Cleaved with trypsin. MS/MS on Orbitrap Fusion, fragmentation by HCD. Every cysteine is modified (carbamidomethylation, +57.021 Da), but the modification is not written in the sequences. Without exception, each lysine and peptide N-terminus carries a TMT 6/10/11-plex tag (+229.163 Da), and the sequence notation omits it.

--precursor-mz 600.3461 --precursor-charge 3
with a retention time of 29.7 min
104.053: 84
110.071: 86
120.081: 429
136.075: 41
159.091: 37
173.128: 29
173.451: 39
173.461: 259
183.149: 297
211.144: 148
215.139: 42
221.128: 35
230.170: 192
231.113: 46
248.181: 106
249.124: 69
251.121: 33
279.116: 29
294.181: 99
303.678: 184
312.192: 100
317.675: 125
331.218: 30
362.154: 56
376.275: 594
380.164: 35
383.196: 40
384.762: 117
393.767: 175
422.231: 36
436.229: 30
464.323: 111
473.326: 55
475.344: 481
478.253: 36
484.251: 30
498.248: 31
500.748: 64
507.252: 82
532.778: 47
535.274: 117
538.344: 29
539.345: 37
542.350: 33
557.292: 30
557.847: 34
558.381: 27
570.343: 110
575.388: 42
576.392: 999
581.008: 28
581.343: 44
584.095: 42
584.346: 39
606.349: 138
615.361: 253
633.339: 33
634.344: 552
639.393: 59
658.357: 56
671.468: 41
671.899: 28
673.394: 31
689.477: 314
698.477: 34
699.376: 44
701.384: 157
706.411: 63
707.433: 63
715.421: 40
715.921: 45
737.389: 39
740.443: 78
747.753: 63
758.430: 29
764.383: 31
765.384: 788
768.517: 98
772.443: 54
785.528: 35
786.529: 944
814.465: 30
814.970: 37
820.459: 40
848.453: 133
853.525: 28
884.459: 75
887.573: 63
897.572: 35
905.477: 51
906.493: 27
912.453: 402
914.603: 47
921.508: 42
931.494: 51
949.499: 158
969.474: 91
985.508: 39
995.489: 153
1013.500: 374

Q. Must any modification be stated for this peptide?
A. Yes. Present: oxidation on M2.

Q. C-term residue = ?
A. Lysine, written K.

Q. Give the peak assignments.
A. y1 +K (376.28), y2 +V (475.34), y3 +T (576.39), y4 +L (689.48), y5 +P (786.53), y5^2 (393.77), y6 +T (887.57), b1 +T (331.22), b2 +M(+15.99) (478.25), b3 +G (535.27), b4 +V (634.34), b5 +M (765.38), b6 +F (912.45), b7 +T (1013.50), y3-H2O (558.38), y4-H2O (671.47), y5-H2O (768.52), y5-H2O^2 (384.76), b4-CH4SO (570.34), b5-CH4SO (701.38), b6-CH4SO (848.45), b7-CH4SO (949.50), b7-H2O (995.49), a4 (606.35), a5 (737.39), a6 (884.46), a7 (985.51), internal-PL-CO (183.15), internal-PL (211.14), internal-LT (215.14), internal-FT-CO (221.13), internal-FT-H2O (231.11), internal-FT (249.12), internal-MF-CO (251.12), internal-MF (279.12), internal-TPL-H2O (294.18), internal-TPL (312.19), internal-MFT-H2O (362.15), internal-MFT (380.16), imm M (104.05), imm F (120.08), tag ion (230.17)

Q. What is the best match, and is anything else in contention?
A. {"TM(+15.99)GVMFTPLTVK": "high, 99%"}
Likely also present: KVEGLEDLSNLTTLHLR (4+), giving y4 (538.34), y5 (639.39), y6 (740.44), y7 (853.53)